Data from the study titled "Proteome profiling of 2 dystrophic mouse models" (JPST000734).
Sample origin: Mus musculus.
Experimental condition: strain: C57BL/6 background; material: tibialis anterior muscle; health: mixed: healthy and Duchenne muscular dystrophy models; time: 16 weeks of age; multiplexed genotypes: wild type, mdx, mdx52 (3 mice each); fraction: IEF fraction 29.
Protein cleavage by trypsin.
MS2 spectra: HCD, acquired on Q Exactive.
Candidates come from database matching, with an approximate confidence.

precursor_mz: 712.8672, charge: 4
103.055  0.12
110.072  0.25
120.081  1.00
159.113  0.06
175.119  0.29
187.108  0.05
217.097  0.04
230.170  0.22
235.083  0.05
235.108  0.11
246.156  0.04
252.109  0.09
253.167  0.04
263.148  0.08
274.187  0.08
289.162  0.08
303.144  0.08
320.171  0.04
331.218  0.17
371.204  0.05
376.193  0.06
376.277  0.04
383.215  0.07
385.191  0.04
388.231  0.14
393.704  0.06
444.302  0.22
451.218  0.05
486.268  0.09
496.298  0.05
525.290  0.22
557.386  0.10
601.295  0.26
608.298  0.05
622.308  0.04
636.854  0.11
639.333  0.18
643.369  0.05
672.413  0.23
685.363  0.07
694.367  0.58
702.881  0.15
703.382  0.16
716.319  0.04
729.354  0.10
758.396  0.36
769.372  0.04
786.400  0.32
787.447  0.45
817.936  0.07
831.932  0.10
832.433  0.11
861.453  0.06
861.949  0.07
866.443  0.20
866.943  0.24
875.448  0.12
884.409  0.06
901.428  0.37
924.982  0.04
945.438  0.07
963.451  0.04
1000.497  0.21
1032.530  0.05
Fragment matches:
* 120.081 = F immonium
* 694.367 = b10^2
* 787.447 = b5
* 901.428 = y7
* 758.396 = b11^2
* 786.400 = y6
* 175.119 = y1
* 110.072 = H immonium
* 866.943 = b13-H2O^2 M+1
* 672.413 = b4
* 444.302 = b2
* 525.290 = y4
* 230.170 = tag ion
* 1000.497 = y8
* 866.443 = b13-H2O^2
* 639.333 = y5
* 331.218 = b1
* 388.231 = y3
* 875.448 = b13^2
* 832.433 = b12^2 M+1
* 636.854 = b9^2
* 235.108 = internal FS
* 831.932 = b12^2
* 557.386 = b3
* 252.109 = internal NH
* 486.268 = internal DLRT
* 274.187 = y2
* 263.148 = y4^2
* 685.363 = b10-H2O^2
* 393.704 = y6^2
* 159.113 = internal SV-CO
* 884.409 = y7-NH3
* 187.108 = internal SV
* 371.204 = y3-NH3
* 451.218 = y7^2
* 217.097 = internal FS-H2O
* 769.372 = y6-NH3
* 320.171 = y5^2
* 924.982 = b14^2
* 622.308 = y5-NH3
* 385.191 = y6-NH3^2
Candidates:
- (tmt)-TILDDLRTDDQFSVVDFNHNVR (confidence 0.99)
Modifications: a TMT 6/10/11-plex tag on the N-terminus
Precursor error: +1.5 ppm
Matched intensity: 80%
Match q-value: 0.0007
Protein match: Inter-alpha-trypsin inhibitor heavy chain H2 (Itih2, Q61703)
Precursor neutral mass: 2847.440 Da